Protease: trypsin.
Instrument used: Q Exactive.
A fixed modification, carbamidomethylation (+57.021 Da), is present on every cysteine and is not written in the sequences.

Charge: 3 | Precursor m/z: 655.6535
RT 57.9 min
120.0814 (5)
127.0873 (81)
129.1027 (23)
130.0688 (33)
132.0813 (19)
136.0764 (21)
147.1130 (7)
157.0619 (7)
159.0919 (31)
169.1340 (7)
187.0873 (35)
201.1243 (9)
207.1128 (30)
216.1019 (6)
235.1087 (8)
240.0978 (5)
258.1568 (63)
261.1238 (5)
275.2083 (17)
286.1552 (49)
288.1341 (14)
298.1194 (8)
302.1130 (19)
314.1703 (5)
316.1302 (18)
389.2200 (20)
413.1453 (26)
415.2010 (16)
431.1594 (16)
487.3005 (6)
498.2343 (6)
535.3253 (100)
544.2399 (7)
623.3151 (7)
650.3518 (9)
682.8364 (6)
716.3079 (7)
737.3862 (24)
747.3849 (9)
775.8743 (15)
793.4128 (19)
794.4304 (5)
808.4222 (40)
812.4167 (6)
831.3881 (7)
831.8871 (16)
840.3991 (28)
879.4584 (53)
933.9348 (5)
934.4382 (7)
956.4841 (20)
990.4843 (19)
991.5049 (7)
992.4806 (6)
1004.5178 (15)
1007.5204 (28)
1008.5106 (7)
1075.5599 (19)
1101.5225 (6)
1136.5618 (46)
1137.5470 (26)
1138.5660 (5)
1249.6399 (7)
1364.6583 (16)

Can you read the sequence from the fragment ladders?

The precursor ion at m/z 655.6535 carries charge 3+, so its neutral mass is 1963.939 Da.

Series: y; read from: C-terminus; start: water plus a proton (19.018):
y1 147.1130: +128.0952 = K
y2 275.2083: +128.0953 = K
y4 535.3253: +260.1170 = tentatively L/I + M(+15.99), or P + Y, order unknown
y5 650.3518: +115.0265 = D
y6 737.3862: +87.0344 = S
y7 808.4222: +71.0360 = A
y8 879.4584: +71.0362 = A
y9 1007.5204: +128.0620 = Q
y10 1136.5618: +129.0414 = E
y11 1249.6399: +113.0781 = L/I
y12 1364.6583: +115.0184 = D
Step from the last y ion to MH+: 600.29 = a stretch that the mass alone does not identify

b ladder from the N-terminus, baseline proton = 1.007:
b2 286.1552: +285.1479 = tentatively E + R, or V + W, order unknown
b3 415.2010: +129.0458 = E
b5 716.3079: +301.1069 = tentatively D + W, order unknown

Given the precursor mass, the b ion at 415.2010 and the y ion at 1364.6583 break bonds that are 186.09 apart: W

From these steps alone: <285.1479>EWDLEQAASD<260.1170>KK. L is written for L/I.

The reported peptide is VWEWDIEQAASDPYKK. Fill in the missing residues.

The gap of 285.1479 is VW, calculated 285.148.
The gap of 260.1170 is PY, calculated 260.116.
Total: 1963.932 Da calculated, 1963.939 Da from the precursor.

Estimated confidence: 0.99
Explained peaks:
- 147.11: y1
- 275.21: y2
- 535.33: y4
- 650.35: y5
- 737.39: y6
- 808.42: y7
- 879.46: y8
- 1007.52: y9
- 1136.56: y10
- 1249.64: y11
- 1364.66: y12
- 682.84: y12^2
- 775.87: y13^2
- 840.40: y14^2
- 286.16: b2
- 415.20: b3
- 716.31: b5
- 129.10: y1-H2O
- 990.48: y9-NH3
- 831.39: y14-H2O^2
- 831.89: y14-NH3^2
- 258.16: a2
- 261.12: internal PY
- 288.13: internal WE-CO
- 298.12: internal WE-H2O
- 302.11: internal WD
- 316.13: internal WE
- 389.22: internal PYK
- 413.15: internal EWD-H2O
- 431.16: internal EWD
- 544.24: internal EWDI
- 136.08: imm(Y)
- 159.09: imm(W)